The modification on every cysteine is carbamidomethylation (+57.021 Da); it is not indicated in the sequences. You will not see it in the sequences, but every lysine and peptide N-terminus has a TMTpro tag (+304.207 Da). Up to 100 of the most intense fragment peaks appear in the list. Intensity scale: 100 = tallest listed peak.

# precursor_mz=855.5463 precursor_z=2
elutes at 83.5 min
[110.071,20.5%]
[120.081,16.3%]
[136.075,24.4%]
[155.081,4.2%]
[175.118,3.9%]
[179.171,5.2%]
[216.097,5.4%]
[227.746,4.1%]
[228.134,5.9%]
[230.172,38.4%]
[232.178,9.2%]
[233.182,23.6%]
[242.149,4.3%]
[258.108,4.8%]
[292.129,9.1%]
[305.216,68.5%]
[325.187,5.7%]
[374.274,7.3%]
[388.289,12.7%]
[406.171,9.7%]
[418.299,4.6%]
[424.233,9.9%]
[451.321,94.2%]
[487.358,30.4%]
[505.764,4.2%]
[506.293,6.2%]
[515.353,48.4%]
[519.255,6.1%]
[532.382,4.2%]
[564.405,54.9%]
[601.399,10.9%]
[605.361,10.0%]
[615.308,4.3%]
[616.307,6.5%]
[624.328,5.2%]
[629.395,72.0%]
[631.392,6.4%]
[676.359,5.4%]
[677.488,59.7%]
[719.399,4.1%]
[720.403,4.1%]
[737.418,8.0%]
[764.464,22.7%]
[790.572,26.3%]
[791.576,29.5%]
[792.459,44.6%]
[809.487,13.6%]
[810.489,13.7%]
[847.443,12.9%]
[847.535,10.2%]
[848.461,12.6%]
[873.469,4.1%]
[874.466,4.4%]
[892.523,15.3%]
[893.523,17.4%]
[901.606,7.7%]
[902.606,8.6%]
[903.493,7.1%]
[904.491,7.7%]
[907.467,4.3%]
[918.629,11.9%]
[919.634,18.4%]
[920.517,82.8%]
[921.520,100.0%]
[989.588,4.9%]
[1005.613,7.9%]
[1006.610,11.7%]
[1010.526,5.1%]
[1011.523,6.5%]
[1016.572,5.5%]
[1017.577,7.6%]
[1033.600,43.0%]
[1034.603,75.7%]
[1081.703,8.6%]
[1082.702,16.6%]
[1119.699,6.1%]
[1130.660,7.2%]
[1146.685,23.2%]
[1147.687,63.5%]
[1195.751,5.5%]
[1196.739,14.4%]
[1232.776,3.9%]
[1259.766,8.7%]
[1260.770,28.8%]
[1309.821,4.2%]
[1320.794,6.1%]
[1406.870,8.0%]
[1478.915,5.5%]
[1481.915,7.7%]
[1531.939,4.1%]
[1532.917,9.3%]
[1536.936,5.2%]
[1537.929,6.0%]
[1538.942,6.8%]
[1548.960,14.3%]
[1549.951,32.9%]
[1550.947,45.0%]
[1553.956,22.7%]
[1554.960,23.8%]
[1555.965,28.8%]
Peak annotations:
y1 +K 451.321
y2 +L 564.405
y3 +L 677.488
y4 +I 790.572
y5 +Q 918.629
y6 +Y 1081.703
b2 +PL 515.353
b3 +N 629.395
b4 +Y 792.459
b5 +Q 920.517
b6 +I 1033.600
b7 +L 1146.685
b8 +L 1259.766
y5-17 901.606
b5-17 903.493
b6-17 1016.572
a1 374.274
a2 487.358
a3 601.399
a4 764.464
a5 892.523
a6 1005.613
int. NYQ 406.171
int. LNYQ 519.255
imm. Y 136.075
whole tag 305.216
a5 isotope 893.523
y5-17 isotope 902.606
b5-17 isotope 904.491
Call: PLNYQILLK [99%]
Modifications: only the fixed ones
Formula: C69[13C]14H138N14[15N]4O19
Matched intensity: 46%
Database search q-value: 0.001
Stretches of unproven order: P1-L2

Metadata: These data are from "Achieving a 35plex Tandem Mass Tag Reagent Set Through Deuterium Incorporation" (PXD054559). The sample was sourced from Homo sapiens. The sample: material: cells. The sample was digested using trypsin. Dissociation method: HCD.